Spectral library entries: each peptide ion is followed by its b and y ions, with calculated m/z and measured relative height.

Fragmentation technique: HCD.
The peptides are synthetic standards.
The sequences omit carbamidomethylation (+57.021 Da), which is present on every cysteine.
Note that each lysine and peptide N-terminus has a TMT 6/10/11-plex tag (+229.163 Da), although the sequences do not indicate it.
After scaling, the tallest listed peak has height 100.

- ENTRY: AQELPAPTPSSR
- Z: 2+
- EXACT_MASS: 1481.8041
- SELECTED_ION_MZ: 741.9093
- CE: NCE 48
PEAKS
175.119 37 (y1)
262.151 10 (y2)
301.207 63 (b1)
349.183 8 (y3)
429.266 60 (b2)
446.236 21 (y4)
547.283 2 (y5)
558.308 100 (b3)
644.336 10 (y6)
671.393 38 (b4)
715.373 5 (y7)
768.445 10 (b5)
812.426 17 (y8)
839.482 9 (b6)
925.510 7 (y9)
1054.553 2 (y10)
1182.611 1 (y11)
1308.700 2 (b11)

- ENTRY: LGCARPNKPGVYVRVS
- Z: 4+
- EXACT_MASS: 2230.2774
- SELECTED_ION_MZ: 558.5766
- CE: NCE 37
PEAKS
343.254 37 (b1)
361.219 25 (y3)
390.224 7 (y7++)
400.276 27 (b2)
460.288 3 (y4)
499.774 2 (b7++)
534.321 49 (y12+++)
558.000 14 (y13+++)
560.306 97 (b3)
611.344 8 (y14+++)
617.379 7 (y9++)
623.351 3 (y5)
624.362 10 (b13+++)
630.351 58 (y15+++)
631.344 100 (b4)
674.401 3 (y10++)
678.403 12 (b8++)
722.420 8 (y6)
722.927 14 (y11++)
726.929 12 (b9++)
779.441 5 (y7)
800.978 27 (y12++)
836.496 7 (y13++)
876.494 12 (y8)
916.512 3 (y14++)
945.022 15 (y15++)

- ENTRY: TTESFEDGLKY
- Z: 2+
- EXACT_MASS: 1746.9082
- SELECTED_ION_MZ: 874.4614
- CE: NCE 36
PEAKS
331.218 29 (b1)
432.266 11 (b2)
539.339 35 (y2)
561.308 39 (b3)
648.340 29 (b4)
652.423 10 (y3)
709.445 100 (y4)
783.924 21 (b10++)
795.409 21 (b5)
824.472 21 (y5)
924.451 27 (b6)
953.514 18 (y6)
1039.478 99 (b7)
1096.500 29 (b8)
1100.583 10 (y7)
1187.615 17 (y8)
1209.584 26 (b9)
1316.657 9 (y9)
1417.705 17 (y10)

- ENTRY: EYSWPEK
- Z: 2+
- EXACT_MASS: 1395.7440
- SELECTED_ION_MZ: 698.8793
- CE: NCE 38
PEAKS
359.213 52 (b1)
376.276 41 (y1)
505.318 7 (y2)
522.276 29 (b2)
602.371 100 (y3)
609.308 52 (b3)
788.450 14 (y4)
795.387 23 (b4)
875.482 8 (y5)
1021.483 4 (b6)
1038.546 8 (y6)